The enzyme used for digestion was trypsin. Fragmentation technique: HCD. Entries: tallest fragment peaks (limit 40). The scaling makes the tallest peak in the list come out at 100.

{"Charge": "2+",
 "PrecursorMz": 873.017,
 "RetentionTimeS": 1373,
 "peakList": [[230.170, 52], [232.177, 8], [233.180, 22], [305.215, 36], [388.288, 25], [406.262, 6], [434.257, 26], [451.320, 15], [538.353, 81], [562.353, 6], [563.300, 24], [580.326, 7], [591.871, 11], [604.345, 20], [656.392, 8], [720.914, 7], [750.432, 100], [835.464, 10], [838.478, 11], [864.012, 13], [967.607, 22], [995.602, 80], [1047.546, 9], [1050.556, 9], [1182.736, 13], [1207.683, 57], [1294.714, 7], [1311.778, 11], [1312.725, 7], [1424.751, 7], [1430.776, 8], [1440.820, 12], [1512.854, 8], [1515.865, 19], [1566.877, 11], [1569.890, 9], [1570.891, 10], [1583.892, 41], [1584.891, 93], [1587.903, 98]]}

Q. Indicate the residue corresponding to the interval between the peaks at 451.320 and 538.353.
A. Spacing 87.033 -> serine (S), residue mass 87.032.

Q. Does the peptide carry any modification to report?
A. Yes, the following: a TMTpro tag on the N-terminus, a TMTpro tag on K3 and a TMTpro tag on K7.

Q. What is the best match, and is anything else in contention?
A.
#1 (tmtpro)-EEK(tmtpro)PDSK(tmtpro)	almost certain

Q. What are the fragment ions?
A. {"y1": 451.320, "y2": 538.353, "y4": 750.432, "y5": 1182.736, "y5^2": 591.871, "y6": 1311.778, "y6^2": 656.392, "b1": 434.257, "b2": 563.300, "b3": 995.602, "b5": 1207.683, "b5^2": 604.345, "b6": 1294.714, "a1": 406.262, "a3": 967.607, "prec-H2O^2": 864.012, "internal-EK(tmtpro)": 562.353, "cleaved tag": 305.215}

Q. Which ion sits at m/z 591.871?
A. The peak at m/z 591.871 belongs to y5^2, i.e. the last 5 residues (KPDSK), charge 2+.

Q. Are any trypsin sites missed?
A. No missed cleavages.

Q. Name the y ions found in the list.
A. y1, y2, y4, y5 and y6.

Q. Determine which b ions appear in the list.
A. b1, b2, b3, b5 and b6.